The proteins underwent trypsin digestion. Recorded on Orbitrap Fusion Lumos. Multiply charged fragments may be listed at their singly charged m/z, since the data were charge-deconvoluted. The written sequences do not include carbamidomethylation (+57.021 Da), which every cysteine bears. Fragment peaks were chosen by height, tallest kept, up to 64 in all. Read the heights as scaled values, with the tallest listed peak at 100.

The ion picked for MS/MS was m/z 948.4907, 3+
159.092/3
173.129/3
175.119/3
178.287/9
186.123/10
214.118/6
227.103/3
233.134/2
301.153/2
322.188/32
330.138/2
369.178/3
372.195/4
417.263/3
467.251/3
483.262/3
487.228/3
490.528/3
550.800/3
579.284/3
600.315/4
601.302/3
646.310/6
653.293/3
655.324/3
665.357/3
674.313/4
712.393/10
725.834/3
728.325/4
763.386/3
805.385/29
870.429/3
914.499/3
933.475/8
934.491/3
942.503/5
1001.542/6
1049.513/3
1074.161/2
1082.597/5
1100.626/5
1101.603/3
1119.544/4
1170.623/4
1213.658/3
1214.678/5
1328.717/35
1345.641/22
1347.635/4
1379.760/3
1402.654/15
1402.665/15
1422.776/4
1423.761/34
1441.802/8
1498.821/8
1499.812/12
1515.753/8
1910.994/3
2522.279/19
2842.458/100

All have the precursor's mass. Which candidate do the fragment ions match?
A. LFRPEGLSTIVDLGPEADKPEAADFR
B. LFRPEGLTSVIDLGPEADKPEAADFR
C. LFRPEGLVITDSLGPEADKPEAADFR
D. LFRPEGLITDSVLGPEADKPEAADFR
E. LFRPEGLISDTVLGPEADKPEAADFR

Option B: LFRPEGLTSVIDLGPEADKPEAADFR.

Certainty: secure
Interpreted peaks: y1 175.119; y2 322.188; y5 579.284; y7 805.385; y8 933.475; y8^2 467.251; y10 1119.544; y12 1345.641; y13 1402.665; y14 1515.753; b3 417.263; b8 914.499; b9 1001.542; b10 1100.626; b10^2 550.800; b12 1328.717; b13 1441.802; b14 1498.821; b18 1910.994; b24 2522.279; b10-18 1082.597; b13-18^2 712.393; precursor-18^3 942.503; internal PE 227.103; internal PEAA 369.178; b14 M+1 1499.812